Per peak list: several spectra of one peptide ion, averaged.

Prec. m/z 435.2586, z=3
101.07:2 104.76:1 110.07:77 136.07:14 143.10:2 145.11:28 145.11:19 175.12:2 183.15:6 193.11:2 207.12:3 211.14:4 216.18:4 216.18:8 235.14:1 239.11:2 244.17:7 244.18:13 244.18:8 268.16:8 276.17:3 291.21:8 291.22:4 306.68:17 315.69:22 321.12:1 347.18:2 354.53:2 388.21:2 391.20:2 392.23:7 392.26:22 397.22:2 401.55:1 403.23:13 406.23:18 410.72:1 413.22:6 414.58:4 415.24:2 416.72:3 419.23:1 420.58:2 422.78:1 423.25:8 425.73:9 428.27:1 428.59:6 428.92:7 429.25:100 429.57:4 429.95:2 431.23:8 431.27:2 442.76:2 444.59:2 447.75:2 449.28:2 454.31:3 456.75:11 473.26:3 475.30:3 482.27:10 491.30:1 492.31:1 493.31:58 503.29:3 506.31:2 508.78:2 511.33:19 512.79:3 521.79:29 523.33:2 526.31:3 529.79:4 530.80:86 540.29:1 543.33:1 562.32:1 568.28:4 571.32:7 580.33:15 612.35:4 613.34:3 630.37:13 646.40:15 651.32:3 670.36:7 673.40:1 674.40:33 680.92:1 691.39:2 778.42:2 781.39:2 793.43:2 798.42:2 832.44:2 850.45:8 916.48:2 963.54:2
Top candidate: [+144.1021]-VPLGYHTTK[+144.1021] - 0.99
Modified residues: an iTRAQ 4-plex tag on the N-terminus and an iTRAQ 4-plex tag on K9
Elemental formula: C55[13C]6H98N14[15N]2O15
Explained intensity: 77%
Cleavages seen: 8 of 8
Order not shown by the fragments: none
Matched peaks:
429.25: prec-H2O+++
530.80: y8++
110.07: Imm-H
493.31: y3
674.40: b5
521.79: y8-H2O++
145.11: whole tag
392.26: y2
315.69: y4++
511.33: b4
406.23: b6++
306.68: y4-H2O++
646.40: a5
136.07: Imm-Y
630.37: y4
244.18: b1
456.75: b7++
482.27: y7++
425.73: y6++
291.21: y1
216.18: a1
850.45: y6
431.23: PLGY internal
268.16: PLG internal
183.15: PL-CO internal
612.35: y4-H2O
568.28: PLGYH internal
211.14: PL internal
475.30: y3-H2O
454.31: b3
613.34: y4-NH3
473.26: y7-H2O++
416.72: y6-H2O++
388.21: y5-H2O++
239.11: HT internal
447.75: b7-H2O++
397.22: y5++
793.43: y5
963.54: y7
832.44: y6-H2O

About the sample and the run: The sample was sourced from Plasmodium falciparum. Fragmented using HCD.